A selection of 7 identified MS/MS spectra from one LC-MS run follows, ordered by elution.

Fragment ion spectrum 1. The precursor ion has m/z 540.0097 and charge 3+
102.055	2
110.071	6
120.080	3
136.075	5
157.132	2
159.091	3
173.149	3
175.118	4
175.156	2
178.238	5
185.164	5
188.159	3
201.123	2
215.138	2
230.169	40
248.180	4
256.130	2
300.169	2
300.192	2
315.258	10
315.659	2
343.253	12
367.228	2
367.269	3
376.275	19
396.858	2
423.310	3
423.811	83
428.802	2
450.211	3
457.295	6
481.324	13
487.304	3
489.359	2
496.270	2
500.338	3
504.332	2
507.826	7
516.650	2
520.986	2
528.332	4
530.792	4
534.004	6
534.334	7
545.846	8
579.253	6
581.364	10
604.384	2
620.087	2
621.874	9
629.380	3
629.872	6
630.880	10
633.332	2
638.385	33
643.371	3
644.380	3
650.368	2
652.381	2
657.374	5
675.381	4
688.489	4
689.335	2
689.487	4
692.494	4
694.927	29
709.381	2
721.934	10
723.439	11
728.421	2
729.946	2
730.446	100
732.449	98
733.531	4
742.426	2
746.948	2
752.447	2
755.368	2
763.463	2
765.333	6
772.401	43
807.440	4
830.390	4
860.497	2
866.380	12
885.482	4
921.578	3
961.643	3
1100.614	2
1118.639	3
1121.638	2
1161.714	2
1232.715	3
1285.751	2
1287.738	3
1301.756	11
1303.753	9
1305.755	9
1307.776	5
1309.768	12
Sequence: (tmt)-LNAEDIK(tmt)K(tmt)
Assignment confidence: near certain
Competing matches: none found
Error: +0.2 ppm
Protein: ATP-citrate synthase (ACLY, A0ABI8A244)
Measured neutral mass: 1617.007 Da
Fragment annotation:
423.811  y3²⁺
772.401  b5
230.169  intact tag
638.385  y7²⁺
376.275  y1
481.324  y4²⁺
343.253  b1
581.364  y6²⁺
315.258  a1
621.874  b7²⁺
545.846  y5²⁺
534.334  precursor-NH3³⁺
457.295  b2
534.004  precursor-H2O³⁺
629.872  y7-NH3²⁺
657.374  b4
733.531  y2
885.482  b6
528.332  b3
629.380  y7-H2O²⁺
367.269  y2²⁺
500.338  a3
961.643  y4
1161.714  y6
755.368  b5-NH3
102.055  E immonium

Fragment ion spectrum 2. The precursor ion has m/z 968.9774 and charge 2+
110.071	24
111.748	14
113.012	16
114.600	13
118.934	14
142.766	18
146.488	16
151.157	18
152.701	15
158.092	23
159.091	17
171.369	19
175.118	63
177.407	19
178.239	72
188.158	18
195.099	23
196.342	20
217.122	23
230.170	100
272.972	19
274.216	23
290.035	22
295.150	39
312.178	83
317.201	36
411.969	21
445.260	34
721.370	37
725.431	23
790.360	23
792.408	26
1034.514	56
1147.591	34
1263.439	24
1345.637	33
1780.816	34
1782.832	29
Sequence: (tmt)-SQFEAQNIWYEHR
Assignment confidence: near certain
Competing matches: none found
Error: -1.4 ppm
Protein: Isocitrate dehydrogenase [NADP] (IDH1, A0ABI7YFB6)
Measured neutral mass: 1935.940 Da
Fragment annotation:
230.170  intact tag
312.178  y2
175.118  y1
1034.514  b7
295.150  y2-NH3
721.370  b4
317.201  b1
1147.591  b8
445.260  b2
1345.637  y10
792.408  b5
110.071  H immonium
790.360  y5
158.092  y1-NH3
159.091  W immonium

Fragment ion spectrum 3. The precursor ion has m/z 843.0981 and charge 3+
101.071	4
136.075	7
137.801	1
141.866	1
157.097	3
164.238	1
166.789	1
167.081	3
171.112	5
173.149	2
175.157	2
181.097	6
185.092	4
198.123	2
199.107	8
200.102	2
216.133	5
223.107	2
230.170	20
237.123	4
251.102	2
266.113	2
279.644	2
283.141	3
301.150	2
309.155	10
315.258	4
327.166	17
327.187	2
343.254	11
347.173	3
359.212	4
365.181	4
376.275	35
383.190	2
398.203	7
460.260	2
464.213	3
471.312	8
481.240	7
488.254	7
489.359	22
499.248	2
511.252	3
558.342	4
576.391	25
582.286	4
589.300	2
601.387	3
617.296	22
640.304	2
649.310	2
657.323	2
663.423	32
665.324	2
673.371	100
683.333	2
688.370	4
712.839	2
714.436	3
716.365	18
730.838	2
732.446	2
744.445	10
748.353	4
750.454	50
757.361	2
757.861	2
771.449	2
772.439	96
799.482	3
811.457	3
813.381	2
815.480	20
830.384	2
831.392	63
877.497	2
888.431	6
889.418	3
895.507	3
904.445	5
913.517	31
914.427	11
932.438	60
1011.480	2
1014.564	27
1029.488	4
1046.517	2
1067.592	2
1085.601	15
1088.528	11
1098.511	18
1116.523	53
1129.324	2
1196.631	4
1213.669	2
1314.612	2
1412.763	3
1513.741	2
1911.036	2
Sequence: (tmt)-EEEVDTPSPTQATYSSSLK(tmt)
Assignment confidence: near certain
Competing matches: none found
Error: -0.7 ppm
Protein: Ladinin 1 (LAD1, A0ABI7W7V4)
Measured neutral mass: 2526.272 Da
Fragment annotation:
831.392  b5
932.438  b6
1116.523  b8
750.454  y5
376.275  y1
663.423  y4
913.517  y6
1014.564  y7
576.391  y3
489.359  y2
617.296  b3
230.170  intact tag
716.365  b4
1098.511  b8-H2O
327.166  internal PTQ
1085.601  y8
1088.528  a8
914.427  b6-H2O
309.155  internal PTQ-H2O
199.107  internal TP
398.203  internal PTQA
136.075  Y immonium
488.254  b2
181.097  internal TP-H2O
171.112  internal TP-CO
904.445  a6
359.212  b1
1029.488  b7
1196.631  y9-NH3
185.092  internal PS
582.286  internal PSPTQA
688.370  a4
101.071  Q immonium
283.141  internal TQA-H2O
157.097  internal PS-CO
895.507  y6-H2O
464.213  internal QATY
511.252  internal PSPTQ
167.081  internal PS-H2O
1067.592  y8-H2O
200.102  internal QA
732.446  y5-H2O
1314.612  b10
1213.669  y9
589.300  a3
813.381  b5-H2O
223.107  internal YS-CO
460.260  a2
1011.480  b7-H2O
383.190  internal TPSP
499.248  internal PTQAT
251.102  internal YS
301.150  internal TQA

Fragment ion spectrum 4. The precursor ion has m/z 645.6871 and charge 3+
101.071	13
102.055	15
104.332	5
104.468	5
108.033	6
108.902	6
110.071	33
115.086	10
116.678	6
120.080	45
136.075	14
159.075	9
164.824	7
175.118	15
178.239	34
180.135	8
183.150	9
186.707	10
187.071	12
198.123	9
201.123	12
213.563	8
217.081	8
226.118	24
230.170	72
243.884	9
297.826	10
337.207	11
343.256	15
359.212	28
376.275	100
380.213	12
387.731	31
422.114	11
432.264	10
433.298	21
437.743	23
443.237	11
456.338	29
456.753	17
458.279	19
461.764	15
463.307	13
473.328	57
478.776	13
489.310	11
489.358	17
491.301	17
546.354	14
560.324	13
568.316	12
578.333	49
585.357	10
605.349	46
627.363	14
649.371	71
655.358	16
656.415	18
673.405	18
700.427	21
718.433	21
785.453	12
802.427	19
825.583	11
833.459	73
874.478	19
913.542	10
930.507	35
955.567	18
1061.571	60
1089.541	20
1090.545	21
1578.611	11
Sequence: (tmt)-EVFIDIDPQASDK(tmt)
Assignment confidence: near certain
Competing matches: none found
Error: -0.4 ppm
Protein: Protein arginine methyltransferase NDUFAF7 (NDUFAF7, A0ABI7XIX0)
Measured neutral mass: 1934.039 Da
Fragment annotation:
376.275  y1
833.459  b5
230.170  intact tag
649.371  y4
1061.571  b7
578.333  y3
605.349  b3
120.080  F immonium
359.212  b1
226.118  internal PQ
437.743  y6²⁺
718.433  b4
700.427  b4-H2O
458.279  b2
874.478  y6
491.301  y2
102.055  E immonium
560.324  y3-H2O
101.071  Q immonium
380.213  y5-H2O²⁺
198.123  internal PQ-CO
159.075  internal AS

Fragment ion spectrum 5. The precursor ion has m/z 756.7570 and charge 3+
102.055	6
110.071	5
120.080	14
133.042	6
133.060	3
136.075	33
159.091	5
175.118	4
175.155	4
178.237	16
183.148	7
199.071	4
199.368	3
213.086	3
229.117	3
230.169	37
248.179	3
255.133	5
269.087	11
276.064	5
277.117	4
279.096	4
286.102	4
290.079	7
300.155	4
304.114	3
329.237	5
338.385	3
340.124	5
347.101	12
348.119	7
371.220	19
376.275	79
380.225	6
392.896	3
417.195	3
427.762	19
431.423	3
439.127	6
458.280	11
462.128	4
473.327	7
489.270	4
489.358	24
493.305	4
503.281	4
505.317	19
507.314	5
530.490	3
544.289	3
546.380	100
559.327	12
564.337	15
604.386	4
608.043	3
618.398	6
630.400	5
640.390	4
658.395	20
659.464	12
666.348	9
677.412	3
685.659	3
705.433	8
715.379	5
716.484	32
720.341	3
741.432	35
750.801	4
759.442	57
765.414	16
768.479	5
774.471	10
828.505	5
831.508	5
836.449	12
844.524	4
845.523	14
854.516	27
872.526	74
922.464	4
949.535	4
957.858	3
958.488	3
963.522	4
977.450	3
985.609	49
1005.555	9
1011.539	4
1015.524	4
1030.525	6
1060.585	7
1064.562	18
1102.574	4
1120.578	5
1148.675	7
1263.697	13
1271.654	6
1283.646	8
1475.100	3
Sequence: (tmt)-VETVTLIYDC(cam)EGLGLK(tmt)
Assignment confidence: near certain
Competing matches: none found
Error: +0.1 ppm
Protein: SEC14 like lipid binding 2 (SEC14L2, A0ABI7YFI6)
Measured neutral mass: 2267.249 Da
Fragment annotation:
546.380  y3
376.275  y1
872.526  b6
759.442  b5
985.609  b7
230.169  intact tag
741.432  b5-H2O
136.075  Y immonium
716.484  y5
854.516  b6-H2O
489.358  y2
658.395  b4
845.523  y6
1263.697  b9
659.464  y4
347.101  internal C(cam)EG
559.327  b3
458.280  b2
1005.555  y7
1283.646  y9
1148.675  b8
290.079  internal C(cam)E
133.042  C(cam) immonium
439.127  internal YDC(cam)
102.055  E immonium
1120.578  y8
630.400  a4
329.237  b1
828.505  y6-NH3
276.064  internal DC(cam)
503.281  y7²⁺
640.390  b4-H2O
300.155  internal EGL
279.096  internal YD
462.128  internal DC(cam)EG
1102.574  y8-H2O

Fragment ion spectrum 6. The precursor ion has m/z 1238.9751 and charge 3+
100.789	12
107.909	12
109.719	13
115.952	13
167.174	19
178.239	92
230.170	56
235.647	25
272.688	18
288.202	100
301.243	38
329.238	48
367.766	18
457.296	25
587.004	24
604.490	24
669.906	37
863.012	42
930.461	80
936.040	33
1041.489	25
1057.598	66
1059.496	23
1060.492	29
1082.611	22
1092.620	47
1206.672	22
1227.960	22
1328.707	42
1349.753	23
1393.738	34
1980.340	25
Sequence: (tmt)-VQLSQGTRPGIPFLFLEALDEDEPGTANSDLR
Assignment confidence: very likely
Competing matches: none found
Error: -1.9 ppm
Protein: Cadherin domain-containing protein (CDH16, A0ABI7W4K3)
Measured neutral mass: 3713.903 Da
Fragment annotation:
288.202  y2
930.461  y9
230.170  intact tag
329.238  b1
1092.620  b18²⁺
1328.707  b22²⁺
301.243  a1
936.040  b15²⁺
1060.492  y10 13C
457.296  b2
1041.489  y10-H2O
1059.496  y10
1206.672  b20²⁺
1082.611  b8-NH3

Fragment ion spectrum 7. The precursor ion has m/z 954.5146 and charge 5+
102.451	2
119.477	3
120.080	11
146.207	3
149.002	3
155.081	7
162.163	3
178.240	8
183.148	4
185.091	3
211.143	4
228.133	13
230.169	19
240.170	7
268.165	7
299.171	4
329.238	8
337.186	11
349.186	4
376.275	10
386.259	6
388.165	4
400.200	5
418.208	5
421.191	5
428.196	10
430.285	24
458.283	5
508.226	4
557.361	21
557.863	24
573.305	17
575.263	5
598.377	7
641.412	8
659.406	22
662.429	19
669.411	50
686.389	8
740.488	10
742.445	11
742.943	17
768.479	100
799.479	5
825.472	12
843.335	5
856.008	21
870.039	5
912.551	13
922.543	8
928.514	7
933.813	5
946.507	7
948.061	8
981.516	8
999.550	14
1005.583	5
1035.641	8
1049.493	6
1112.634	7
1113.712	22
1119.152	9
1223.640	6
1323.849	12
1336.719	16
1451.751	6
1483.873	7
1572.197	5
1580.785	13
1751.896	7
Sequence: (tmt)-TVPAAVPGIC(cam)FLSGGMSEEDATLNLNAINLC(cam)PLPK(tmt)PWK(tmt)
Assignment confidence: very likely
Competing matches: none found
Error: -0.9 ppm
Protein: Fructose-bisphosphate aldolase (ALDOB, A0ABI7WN22)
Measured neutral mass: 4767.537 Da
Fragment annotation:
768.479  b6
669.411  b5
430.285  b2
557.863  y5²⁺ 13C
1113.712  y5
659.406  y3
856.008  y10²⁺
557.361  y5²⁺
662.429  y7²⁺
230.169  intact tag
742.943  y8²⁺ 13C
228.133  internal LN
912.551  y11²⁺
1323.849  y7
742.445  y8²⁺
120.080  F immonium
428.196  internal PGIC(cam)
376.275  y1
740.488  a6
948.061  y12²⁺
641.412  a5
1035.641  b9
598.377  b4
155.081  internal PG
268.165  internal VPA
1483.873  y8
421.191  internal IC(cam)F
575.263  internal PGIC(cam)F
299.171  internal LNA
388.165  internal NLC(cam)
183.148  internal PL-CO
211.143  internal PL
Likely co-fragmented peptide: (tmt)-VEDIIEAINTFPYR [z=2] - b2 458.283, b3 573.305, b4 686.389, b5 799.479, b6 928.514, y8 981.516, b7 999.550, b8 1112.634, y10 1223.640, y11 1336.719, y12 1451.751, y13 1580.785

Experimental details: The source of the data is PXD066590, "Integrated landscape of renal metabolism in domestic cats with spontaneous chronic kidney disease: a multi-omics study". The sample under study is from Felis catus. Proteins were proteolysed with trypsin. Instrument used: Orbitrap Fusion Lumos.